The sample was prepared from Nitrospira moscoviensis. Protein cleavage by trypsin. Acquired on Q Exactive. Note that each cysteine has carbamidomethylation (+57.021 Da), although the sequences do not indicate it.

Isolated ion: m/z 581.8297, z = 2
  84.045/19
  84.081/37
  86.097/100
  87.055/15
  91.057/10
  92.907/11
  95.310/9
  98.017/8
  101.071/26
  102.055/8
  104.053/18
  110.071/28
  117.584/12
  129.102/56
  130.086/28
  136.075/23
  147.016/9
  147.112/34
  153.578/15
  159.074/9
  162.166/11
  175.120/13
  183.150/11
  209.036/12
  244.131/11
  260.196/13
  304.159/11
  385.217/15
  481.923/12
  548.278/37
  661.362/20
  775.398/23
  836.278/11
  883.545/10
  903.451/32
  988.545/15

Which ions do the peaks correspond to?
147.11 y1 +K, 260.20 y2 +L, 385.22 b3 +RLD, 548.28 b4 +Y, 661.36 b5 +L, 775.40 b6 +N, 903.45 b7 +Q, 129.10 y1-H2O, 130.09 y1-NH3, 988.55 y8-H2O, 84.05 immonium Q-NH3, 84.08 immonium K-NH3, 86.10 immonium L/I, 87.06 immonium N, 101.07 immonium Q, 136.08 immonium Y

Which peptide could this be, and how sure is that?
RLDYLNQLK
Match probability: 99%

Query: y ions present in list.
y1 and y2.

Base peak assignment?
It is immonium L/I at m/z 86.097: the immonium ion of leucine or isoleucine.